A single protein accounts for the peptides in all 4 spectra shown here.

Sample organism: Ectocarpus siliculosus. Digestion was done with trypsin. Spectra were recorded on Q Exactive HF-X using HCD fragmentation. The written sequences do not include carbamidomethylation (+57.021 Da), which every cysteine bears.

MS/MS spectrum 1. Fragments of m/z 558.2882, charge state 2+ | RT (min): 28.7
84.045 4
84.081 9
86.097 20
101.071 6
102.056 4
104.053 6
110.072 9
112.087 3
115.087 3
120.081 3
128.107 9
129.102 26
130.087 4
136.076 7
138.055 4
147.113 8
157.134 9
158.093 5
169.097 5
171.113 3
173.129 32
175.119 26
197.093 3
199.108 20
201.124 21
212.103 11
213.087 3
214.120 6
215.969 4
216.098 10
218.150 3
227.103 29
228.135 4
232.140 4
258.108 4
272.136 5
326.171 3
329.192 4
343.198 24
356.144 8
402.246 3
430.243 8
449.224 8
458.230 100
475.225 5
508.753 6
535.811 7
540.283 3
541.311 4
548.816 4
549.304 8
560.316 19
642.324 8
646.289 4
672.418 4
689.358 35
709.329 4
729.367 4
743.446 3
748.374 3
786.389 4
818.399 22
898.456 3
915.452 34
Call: VTPEEGTLNR
Posterior probability: 99%
Also possible: none
Matched peaks:
m/z 458.230: y8++
m/z 689.358: y6+
m/z 915.452: y8+
m/z 173.129: a2+
m/z 227.103: int PE
m/z 175.119: y1+
m/z 818.399: y7+
m/z 201.124: b2+
m/z 86.097: imm(L/I)
m/z 199.108: int TP
m/z 560.316: y5+
m/z 356.144: int PEE
m/z 449.224: y8-H2O++
m/z 508.753: y9++
m/z 272.136: y2-NH3+
m/z 158.093: y1-NH3+
m/z 102.056: imm(E)
m/z 84.045: imm(E-H2O)
m/z 228.135: int LN
m/z 171.113: int TP-CO
m/z 112.087: imm(R-NH3)
m/z 402.246: y3+

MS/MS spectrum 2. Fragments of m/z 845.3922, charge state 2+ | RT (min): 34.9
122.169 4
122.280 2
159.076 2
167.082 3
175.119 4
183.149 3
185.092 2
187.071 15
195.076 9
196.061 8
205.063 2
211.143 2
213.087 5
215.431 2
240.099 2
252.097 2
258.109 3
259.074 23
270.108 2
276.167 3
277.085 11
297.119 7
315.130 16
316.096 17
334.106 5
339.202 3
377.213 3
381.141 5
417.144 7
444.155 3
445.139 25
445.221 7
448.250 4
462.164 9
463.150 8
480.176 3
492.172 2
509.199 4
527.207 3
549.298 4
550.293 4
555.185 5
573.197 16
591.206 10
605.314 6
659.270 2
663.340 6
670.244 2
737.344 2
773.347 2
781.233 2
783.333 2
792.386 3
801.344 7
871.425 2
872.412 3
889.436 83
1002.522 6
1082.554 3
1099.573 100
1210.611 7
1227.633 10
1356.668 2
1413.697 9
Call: EM[Oxidation]GEQPLPENTATTR
Posterior probability: 99%
Also possible: none
Matched peaks:
m/z 1099.573: y10+
m/z 889.436: y8+
m/z 445.139: b4-H2O+
m/z 259.074: b2-H2O+
m/z 316.096: b3-H2O+
m/z 315.130: int GEQ
m/z 573.197: b5-H2O+
m/z 187.071: int GE
m/z 277.085: b2+
m/z 1227.633: y11+
m/z 591.206: b5+
m/z 1413.697: y13+
m/z 462.164: int M[Oxidation]GEQ
m/z 463.150: b4+
m/z 1210.611: y11-NH3+
m/z 297.119: int GEQ-H2O
m/z 801.344: b7+
m/z 445.221: y8++
m/z 605.314: y11-H2O++
m/z 663.340: y6+
m/z 1002.522: y9+
m/z 334.106: b3+
m/z 213.087: b2-CH4SO+
m/z 175.119: y1+
m/z 448.250: y4+
m/z 549.298: y5+
m/z 550.293: y10++
m/z 258.109: int EQ
m/z 792.386: y7+
m/z 527.207: b5-CH4SO+
m/z 377.213: y3+
m/z 872.412: y8-NH3+
m/z 183.149: int PL-CO
m/z 276.167: y2+
m/z 1082.554: y10-NH3+
m/z 339.202: int QPL
m/z 737.344: b7-CH4SO+
m/z 783.333: b7-H2O+
m/z 670.244: b6-H2O+
m/z 211.143: int PL
m/z 270.108: b3-CH4SO+
m/z 240.099: int EQ-H2O
m/z 1356.668: y12+
m/z 159.076: int GE-CO
m/z 871.425: y8-H2O+
m/z 773.347: a7+
m/z 205.063: int M[Oxidation]G

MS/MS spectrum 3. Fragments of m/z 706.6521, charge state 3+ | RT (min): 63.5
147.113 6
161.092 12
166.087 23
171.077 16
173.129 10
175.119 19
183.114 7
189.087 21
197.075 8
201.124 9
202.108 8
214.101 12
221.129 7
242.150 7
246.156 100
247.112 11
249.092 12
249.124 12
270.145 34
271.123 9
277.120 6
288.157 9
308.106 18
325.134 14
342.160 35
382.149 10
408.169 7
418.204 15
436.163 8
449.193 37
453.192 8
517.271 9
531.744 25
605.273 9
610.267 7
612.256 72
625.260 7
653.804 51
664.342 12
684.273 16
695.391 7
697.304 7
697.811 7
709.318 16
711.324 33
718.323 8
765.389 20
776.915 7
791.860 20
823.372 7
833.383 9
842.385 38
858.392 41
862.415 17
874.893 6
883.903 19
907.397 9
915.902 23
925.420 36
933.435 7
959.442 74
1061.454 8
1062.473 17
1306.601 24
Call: STVM[Oxidation]TFEPFHCTFVGDAR
Posterior probability: 99%
Also possible: none
Matched peaks:
m/z 246.156: y2+
m/z 653.804: y11++
m/z 842.385: y14++
m/z 925.420: y8+
m/z 270.145: b3-H2O+
m/z 531.744: y9++
m/z 1306.601: y11+
m/z 915.902: y15++
m/z 189.087: b2+
m/z 765.389: y7+
m/z 791.860: y13++
m/z 175.119: y1+
m/z 883.903: y15-CH4SO++
m/z 1062.473: y9+
m/z 709.318: y12-H2O++
m/z 171.077: b2-H2O+
m/z 418.204: y4+
m/z 249.124: int TF
m/z 161.092: a2+
m/z 664.342: y6+
m/z 249.092: int M[Oxidation]T
m/z 247.112: int VM[Oxidation]
m/z 173.129: int TV-CO
m/z 288.157: b3+
m/z 517.271: y5+
m/z 833.383: y14-H2O++
m/z 201.124: int TV
m/z 605.273: y10++
m/z 718.323: y12++
m/z 221.129: int TF-CO
m/z 183.114: int TV-H2O
m/z 277.120: int FE

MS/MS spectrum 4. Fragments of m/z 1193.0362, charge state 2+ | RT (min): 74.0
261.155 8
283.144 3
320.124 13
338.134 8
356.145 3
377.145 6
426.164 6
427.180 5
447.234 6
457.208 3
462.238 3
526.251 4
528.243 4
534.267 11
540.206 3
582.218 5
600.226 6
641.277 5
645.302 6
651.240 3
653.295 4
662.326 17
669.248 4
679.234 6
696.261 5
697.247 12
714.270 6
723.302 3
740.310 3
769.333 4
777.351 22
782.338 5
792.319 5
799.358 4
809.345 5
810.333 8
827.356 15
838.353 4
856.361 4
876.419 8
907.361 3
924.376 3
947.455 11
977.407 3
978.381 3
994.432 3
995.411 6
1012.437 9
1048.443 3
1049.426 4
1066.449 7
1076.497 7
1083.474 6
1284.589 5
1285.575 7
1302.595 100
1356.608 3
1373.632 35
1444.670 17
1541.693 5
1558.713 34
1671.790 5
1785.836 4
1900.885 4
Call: SSYFDNINAAPEEAVDQSWNK
Posterior probability: 99%
Also possible: none
Matched peaks:
m/z 1302.595: y11+
m/z 1373.632: y12+
m/z 1558.713: y14+
m/z 777.351: y6+
m/z 662.326: y5+
m/z 1444.670: y13+
m/z 827.356: b7+
m/z 320.124: b3-H2O+
m/z 697.247: b6-NH3+
m/z 534.267: y4+
m/z 947.455: y8+
m/z 1012.437: b9+
m/z 810.333: b7-NH3+
m/z 876.419: y7+
m/z 261.155: y2+
m/z 338.134: b3+
m/z 1285.575: y11-NH3+
m/z 1066.449: b10-NH3+
m/z 1076.497: y9+
m/z 714.270: b6+
m/z 995.411: b9-NH3+
m/z 377.145: int FDN
m/z 600.226: b5+
m/z 1083.474: b10+
m/z 645.302: y5-NH3+
m/z 447.234: y3+
m/z 426.164: int YFD
m/z 427.180: int APEE
m/z 1671.790: y15+
m/z 641.277: int PEEAVD
m/z 1541.693: y14-NH3+
m/z 582.218: b5-H2O+
m/z 696.261: b6-H2O+
m/z 1284.589: y11-H2O+
m/z 809.345: b7-H2O+
m/z 526.251: int PEEAV
m/z 1785.836: y16+
m/z 799.358: a7+
m/z 540.206: int YFDN
m/z 356.145: int PEE
m/z 924.376: b8-NH3+
m/z 1356.608: y12-NH3+
m/z 994.432: b9-H2O+

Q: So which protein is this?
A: ADP ribosyltransferase domain-containing protein (Esi_0125_0013, D7FIZ4).

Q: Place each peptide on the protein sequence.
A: EMGEQPLPENTATTR (78-92), SSYFDNINAAPEEAVDQSWNK (238-258), STVMTFEPFHCTFVGDAR (306-323), VTPEEGTLNR (327-336).

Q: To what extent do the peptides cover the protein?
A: Coverage = 64/379 residues = 17%.